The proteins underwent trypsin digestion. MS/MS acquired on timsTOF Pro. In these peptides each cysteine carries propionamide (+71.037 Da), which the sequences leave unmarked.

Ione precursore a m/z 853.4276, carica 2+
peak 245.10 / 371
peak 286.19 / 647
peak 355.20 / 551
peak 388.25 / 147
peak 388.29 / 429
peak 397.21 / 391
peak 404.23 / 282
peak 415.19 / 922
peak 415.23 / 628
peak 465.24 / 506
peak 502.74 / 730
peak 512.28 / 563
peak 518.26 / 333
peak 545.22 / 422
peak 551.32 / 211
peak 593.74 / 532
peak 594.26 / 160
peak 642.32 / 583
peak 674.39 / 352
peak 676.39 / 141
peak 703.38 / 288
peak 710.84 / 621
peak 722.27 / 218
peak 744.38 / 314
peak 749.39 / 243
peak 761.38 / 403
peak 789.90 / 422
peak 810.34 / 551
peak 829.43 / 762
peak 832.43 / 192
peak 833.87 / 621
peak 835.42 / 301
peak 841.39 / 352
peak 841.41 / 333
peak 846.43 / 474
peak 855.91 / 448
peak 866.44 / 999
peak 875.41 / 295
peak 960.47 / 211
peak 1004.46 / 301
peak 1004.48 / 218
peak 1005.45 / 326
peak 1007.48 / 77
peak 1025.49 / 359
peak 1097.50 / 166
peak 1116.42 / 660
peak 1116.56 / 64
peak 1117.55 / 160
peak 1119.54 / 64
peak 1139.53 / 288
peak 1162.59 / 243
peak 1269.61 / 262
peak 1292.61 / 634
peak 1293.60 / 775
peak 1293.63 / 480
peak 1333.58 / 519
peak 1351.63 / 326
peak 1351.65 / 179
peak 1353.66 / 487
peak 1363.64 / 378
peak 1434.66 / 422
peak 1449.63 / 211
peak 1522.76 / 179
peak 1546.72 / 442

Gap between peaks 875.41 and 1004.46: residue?
Subtraction gives 129.05, which matches the residue mass of glutamate (E) (129.04).

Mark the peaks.
875.41	y7
1004.46	y8 +E
502.74	y8^2
1117.55	y9 +I
1351.65	y11 +YA
761.38	y13^2 +GL
355.20	b4
518.26	b5 +Y
960.47	b9
286.19	y2-NH3
415.23	y3-NH3

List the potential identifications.
SPGLYAIEEGEQEKR
Confidence: 98%
Probably co-isolated: GAASKPVDDPSMYQLK, 2+, precursor 853.92. Ions: y3 388.25, b6 512.28, y4 551.32, b9 841.41, y7 866.44, b11 1025.49